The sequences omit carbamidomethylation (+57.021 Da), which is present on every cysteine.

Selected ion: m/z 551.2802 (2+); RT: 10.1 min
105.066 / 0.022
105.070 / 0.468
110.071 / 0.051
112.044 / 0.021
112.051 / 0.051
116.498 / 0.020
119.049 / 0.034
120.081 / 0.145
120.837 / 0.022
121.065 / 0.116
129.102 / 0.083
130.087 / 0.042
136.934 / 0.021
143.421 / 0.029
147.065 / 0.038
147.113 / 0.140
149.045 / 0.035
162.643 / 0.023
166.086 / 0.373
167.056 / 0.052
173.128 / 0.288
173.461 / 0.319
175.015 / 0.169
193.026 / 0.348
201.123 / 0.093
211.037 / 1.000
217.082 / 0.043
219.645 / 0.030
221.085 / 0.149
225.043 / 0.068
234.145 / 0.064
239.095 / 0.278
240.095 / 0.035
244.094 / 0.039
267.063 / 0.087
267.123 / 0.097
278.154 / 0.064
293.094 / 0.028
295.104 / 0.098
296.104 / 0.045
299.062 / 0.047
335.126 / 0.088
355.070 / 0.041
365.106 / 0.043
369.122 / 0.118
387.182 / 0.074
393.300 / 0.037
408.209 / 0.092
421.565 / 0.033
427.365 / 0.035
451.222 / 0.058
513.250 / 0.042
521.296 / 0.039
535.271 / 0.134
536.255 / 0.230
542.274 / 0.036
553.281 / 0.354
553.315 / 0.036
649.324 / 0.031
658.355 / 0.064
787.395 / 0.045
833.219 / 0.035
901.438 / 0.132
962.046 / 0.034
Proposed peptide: SLNEHLSSSK
How sure: 0.99
Formula: C45H76N14O18; Calculated monoisotopic mass: 1100.5462 Da; Intensity explained: 18%; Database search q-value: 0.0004; Measured neutral mass: 1100.546 Da; Residues the ladder does not order: S1-L2
Annotated peaks: 110.07 is imm(H) | 129.10 is y1-H2O | 130.09 is y1-NH3 | 147.11 is y1 | 173.13 is a2 | 201.12 is b2 | 234.15 is y2 | 408.21 is y4 | 451.22 is y8^2 | 521.30 is y5 | 542.27 is parent-H2O^2 | 658.36 is y6 | 787.40 is y7 | 901.44 is y8

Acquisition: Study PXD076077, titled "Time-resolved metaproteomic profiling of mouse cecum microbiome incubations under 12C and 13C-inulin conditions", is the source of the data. The proteins were cleaved with trypsin. Mass spectrometer Orbitrap Fusion, fragmentation HCD.